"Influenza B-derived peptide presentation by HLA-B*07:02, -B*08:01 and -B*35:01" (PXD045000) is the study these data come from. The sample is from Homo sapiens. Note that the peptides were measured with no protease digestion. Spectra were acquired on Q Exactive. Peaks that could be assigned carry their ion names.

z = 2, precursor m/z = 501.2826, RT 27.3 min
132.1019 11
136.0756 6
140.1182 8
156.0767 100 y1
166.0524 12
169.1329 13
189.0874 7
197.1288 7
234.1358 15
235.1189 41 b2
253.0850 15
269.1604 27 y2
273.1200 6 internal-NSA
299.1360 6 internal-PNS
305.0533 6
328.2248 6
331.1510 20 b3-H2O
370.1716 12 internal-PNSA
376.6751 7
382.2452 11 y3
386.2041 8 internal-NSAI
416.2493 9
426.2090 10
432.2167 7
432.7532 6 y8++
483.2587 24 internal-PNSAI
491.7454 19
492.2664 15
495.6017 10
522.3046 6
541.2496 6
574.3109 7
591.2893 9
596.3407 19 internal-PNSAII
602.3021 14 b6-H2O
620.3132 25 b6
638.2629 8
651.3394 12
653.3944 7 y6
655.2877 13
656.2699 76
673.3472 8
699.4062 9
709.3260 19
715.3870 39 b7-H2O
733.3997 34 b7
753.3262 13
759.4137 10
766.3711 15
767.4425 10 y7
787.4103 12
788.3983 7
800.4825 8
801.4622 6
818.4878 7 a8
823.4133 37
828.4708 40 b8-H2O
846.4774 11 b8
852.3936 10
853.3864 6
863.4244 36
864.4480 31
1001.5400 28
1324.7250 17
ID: HPNSAIILH (confidence 99%)
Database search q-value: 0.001
Protein: CCR4-NOT transcription complex subunit 1 (CNOT1, A5YKK6)
Taxon: Homo sapiens
Precursor neutral mass: 1000.551 Da
Order not shown by the fragments: S4-I6